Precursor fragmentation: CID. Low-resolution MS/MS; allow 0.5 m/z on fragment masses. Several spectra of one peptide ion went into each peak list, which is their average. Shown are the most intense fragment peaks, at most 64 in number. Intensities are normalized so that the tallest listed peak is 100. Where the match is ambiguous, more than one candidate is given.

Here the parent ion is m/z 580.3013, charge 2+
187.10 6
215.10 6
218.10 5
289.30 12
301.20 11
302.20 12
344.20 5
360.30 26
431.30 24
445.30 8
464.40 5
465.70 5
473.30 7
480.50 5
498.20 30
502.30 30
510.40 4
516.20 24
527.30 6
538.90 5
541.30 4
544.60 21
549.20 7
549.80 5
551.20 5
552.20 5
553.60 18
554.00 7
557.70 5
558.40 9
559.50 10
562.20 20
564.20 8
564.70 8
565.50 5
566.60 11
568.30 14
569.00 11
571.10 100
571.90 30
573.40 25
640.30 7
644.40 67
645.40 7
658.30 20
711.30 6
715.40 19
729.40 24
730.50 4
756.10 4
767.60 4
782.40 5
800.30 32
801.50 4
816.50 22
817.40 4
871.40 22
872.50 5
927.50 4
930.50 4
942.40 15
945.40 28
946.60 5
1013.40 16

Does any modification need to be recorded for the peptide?
No reportable modification.

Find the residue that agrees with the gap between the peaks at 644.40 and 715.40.
Gap of 71.00 observed, consistent with residue mass 71.04 for alanine (A).

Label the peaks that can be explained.
218.10 (y2) | 289.30 (y3) | 360.30 (y4) | 431.30 (y5) | 502.30 (y6) | 573.40 (y7) | 644.40 (y8) | 715.40 (y9) | 816.50 (y10) | 945.40 (y11) | 473.30 (y11^2) | 215.10 (b2) | 344.20 (b3) | 445.30 (b4) | 516.20 (b5) | 658.30 (b7) | 729.40 (b8) | 800.30 (b9) | 871.40 (b10) | 942.40 (b11) | 1013.40 (b12) | 927.50 (y11-18) | 498.20 (b5-18) | 640.30 (b7-18) | 711.30 (b8-18) | 782.40 (b9-18) | 187.10 (a2) | 571.10 (precursor-18^2) | 645.40 (y8 M+1) | 730.50 (b8 M+1) | 817.40 (y10 M+1) | 872.50 (b10 M+1) | 946.60 (y11 M+1)

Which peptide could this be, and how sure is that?
* DVETAAAAAAAAK - 99%

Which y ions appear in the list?
y2, y3, y4, y5, y6, y7, y8, y9, y10 and y11.

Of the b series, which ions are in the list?
b2, b3, b4, b5, b7, b8, b9, b10, b11 and b12.

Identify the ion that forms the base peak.
What appears at m/z 571.10 is precursor-18^2, namely the whole peptide after loss of water.